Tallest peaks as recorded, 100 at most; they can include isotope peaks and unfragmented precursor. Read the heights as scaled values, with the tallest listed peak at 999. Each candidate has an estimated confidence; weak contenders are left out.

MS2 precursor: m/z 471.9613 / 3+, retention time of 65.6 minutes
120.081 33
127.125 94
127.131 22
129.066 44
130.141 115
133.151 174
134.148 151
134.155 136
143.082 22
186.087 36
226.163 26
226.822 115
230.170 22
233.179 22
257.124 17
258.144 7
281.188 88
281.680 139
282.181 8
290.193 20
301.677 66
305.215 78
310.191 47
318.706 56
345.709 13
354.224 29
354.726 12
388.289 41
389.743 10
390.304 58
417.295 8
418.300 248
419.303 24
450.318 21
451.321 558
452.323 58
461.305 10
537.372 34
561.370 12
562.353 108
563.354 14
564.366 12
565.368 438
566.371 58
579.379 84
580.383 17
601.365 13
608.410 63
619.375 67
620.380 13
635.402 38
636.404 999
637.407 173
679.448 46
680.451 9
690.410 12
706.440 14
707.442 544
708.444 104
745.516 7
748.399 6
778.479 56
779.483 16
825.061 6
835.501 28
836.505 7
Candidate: [TMTpro]-LFAAAGQK[TMTpro] - firm, 99%
Elemental formula: C53[13C]14H110N12[15N]4O16 | Mass error: -1.1 ppm | Intensity explained: 91% | Backbone bonds with an ion: 7 of 7 | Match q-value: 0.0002 | Order not fixed by the main ion series: none
Annotation:
| m/z | ion |
|---|---|
| 636.404 | b3+ |
| 451.321 | y1+ |
| 707.442 | b4+ |
| 565.368 | b2+ |
| 418.300 | b1+ |
| 133.151 | reporter ion |
| 637.407 | b3+ isotope |
| 134.148 | reporter ion |
| 281.680 | y2-NH3++ |
| 134.155 | reporter ion |
| 130.141 | reporter ion |
| 562.353 | y2-NH3+ |
| 708.444 | b4+ isotope |
| 127.125 | reporter ion |
| 579.379 | y2+ |
| 305.215 | intact tag |
| 619.375 | y3-NH3+ |
| 608.410 | a3+ |
| 390.304 | a1+ |
| 566.371 | b2+ isotope |
| 452.323 | y1+ isotope |
| 318.706 | y3++ |
| 778.479 | b5+ |
| 310.191 | y3-NH3++ |
| 679.448 | a4+ |
| 129.066 | internal-AG |
| 186.087 | internal-GQ |
| 537.372 | a2+ |
| 120.081 | imm(F) |
| 354.224 | y4++ |
| 835.501 | b6+ |
| 226.163 | y1++ |
| 419.303 | b1+ isotope |
| 143.082 | internal-AA |
| 127.131 | reporter ion |
| 290.193 | y2++ |
| 580.383 | y2+ isotope |
| 257.124 | internal-AGQ |
| 779.483 | b5+ isotope |
| 563.354 | y2-NH3+ isotope |
| 345.709 | y4-NH3++ |
| 620.380 | y3-NH3+ isotope |
| 561.370 | y2-H2O+ |
| 690.410 | y4-NH3+ |
| 354.726 | y4++ isotope |
| 389.743 | y5++ |
| 680.451 | a4+ isotope |
| 282.181 | y2-NH3++ isotope |
| 836.505 | b6+ isotope |

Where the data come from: The digesting enzyme was trypsin. The instrument used was Orbitrap Fusion Lumos.